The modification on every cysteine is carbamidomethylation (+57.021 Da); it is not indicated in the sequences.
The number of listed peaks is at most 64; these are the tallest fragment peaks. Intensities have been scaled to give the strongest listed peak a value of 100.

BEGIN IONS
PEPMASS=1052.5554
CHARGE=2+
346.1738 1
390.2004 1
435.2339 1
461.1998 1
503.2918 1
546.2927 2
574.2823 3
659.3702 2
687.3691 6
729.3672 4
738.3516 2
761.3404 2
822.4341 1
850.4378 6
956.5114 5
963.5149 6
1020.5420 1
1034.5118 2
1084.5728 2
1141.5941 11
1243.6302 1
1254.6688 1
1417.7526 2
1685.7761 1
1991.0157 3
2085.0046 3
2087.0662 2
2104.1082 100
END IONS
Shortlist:
1. IPFTDIYIGGAPQEVLQSR: 90%
Mods: none; Calculated monoisotopic mass: 2103.1001 Da; Mass error: -1.8 ppm; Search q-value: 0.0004; Species: Mus musculus; Precursor neutral mass: 2103.096 Da
Ions assigned: int PFT at 346.17, int PFTD at 461.20, y4 at 503.29, a5 at 546.29, b5 at 574.28, a6 at 659.37, b6 at 687.37, a7 at 822.43, b7 at 850.44, y8 at 956.51, b8 at 963.51, b9 at 1020.54, y10 at 1084.57, y11 at 1141.59, y12 at 1254.67, y13 at 1417.75, y18 at 1991.02, precursor at 2104.11

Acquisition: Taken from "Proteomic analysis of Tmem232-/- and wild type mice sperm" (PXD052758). Derived from Mus musculus. Digestion: trypsin. Spectra from timsTOF Pro. Processing: isotope clusters collapsed and converted to charge 1; other peaks left as measured.